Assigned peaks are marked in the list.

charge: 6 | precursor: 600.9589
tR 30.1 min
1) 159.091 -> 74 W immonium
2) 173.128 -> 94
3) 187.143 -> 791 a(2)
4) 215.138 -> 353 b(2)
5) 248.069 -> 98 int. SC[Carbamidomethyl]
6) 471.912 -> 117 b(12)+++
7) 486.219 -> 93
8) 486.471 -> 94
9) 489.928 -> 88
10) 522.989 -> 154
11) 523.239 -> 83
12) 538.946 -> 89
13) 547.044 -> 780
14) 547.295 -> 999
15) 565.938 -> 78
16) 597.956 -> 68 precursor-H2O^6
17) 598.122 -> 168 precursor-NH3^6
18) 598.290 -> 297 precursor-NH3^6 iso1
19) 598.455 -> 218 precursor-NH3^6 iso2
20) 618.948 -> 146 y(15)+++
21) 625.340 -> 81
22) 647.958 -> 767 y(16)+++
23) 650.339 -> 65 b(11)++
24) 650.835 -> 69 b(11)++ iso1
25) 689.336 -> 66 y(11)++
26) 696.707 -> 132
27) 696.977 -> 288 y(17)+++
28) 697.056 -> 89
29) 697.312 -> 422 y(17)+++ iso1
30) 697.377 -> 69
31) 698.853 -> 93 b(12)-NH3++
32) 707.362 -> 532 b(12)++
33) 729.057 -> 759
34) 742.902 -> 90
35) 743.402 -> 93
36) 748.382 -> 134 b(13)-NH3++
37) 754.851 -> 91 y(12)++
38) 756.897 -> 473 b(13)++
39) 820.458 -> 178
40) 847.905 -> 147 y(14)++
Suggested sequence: LTVDKSRWQQGNVFSC[Carbamidomethyl]SVMHEALHNHYTQK 0.90
Calculated mass: 3599.7150 Da; Error: -1.5 ppm; Share of listed intensity explained: 58%; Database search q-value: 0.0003; Neutral mass: 3599.710 Da; Order taken from the database: L1-T2, V3-G11, S17-V18, H20-K30

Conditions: Experimental condition: material: plasma. The proteins underwent trypsin digestion. Fragmentation was carried out by HCD.